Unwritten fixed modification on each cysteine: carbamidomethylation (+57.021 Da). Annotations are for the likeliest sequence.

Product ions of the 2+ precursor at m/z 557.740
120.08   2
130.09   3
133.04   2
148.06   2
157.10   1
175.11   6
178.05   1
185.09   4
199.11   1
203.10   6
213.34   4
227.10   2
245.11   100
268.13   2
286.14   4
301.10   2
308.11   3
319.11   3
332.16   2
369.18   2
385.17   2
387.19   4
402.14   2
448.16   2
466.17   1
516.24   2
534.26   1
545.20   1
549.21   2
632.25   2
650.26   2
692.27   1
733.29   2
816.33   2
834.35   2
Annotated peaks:
120.08	F immonium
133.04	C(cam) immonium
148.06	y1
175.11	a2
185.09	b2-H2O
199.11	internal TP
203.10	b2
227.10	y2-H2O
245.11	y2
286.14	b3-H2O
301.10	internal CGT-H2O
308.11	internal FC
319.11	internal CGT
385.17	y4-H2O
387.19	b4-H2O
466.17	internal TFCG
534.26	b5-H2O
545.20	y5-H2O
692.27	y6-H2O
Best hit: TTTTFCGTPE, very likely, 85%; else other, long shot, 15%
Modified residues: only the fixed ones
Elemental formula: C46H71N11O19S
Calculated mass: 1113.4648 Da
Bonds covered: 3 of 9
Organism: Homo sapiens
Termini: one end was not made by the enzyme
Order not fixed by the main ion series: T3-T8

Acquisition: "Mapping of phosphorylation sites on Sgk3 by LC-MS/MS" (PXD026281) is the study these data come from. The sample under study is from Homo sapiens. Sample conditions: strain: Sf9 insect cells (expression host); material: purified recombinant Sgk3 protein; extract: GluC digest. The enzyme used for digestion was Glu-C. MS instrument: Q Exactive. The software merged each recognised isotope cluster into one peak at charge 1.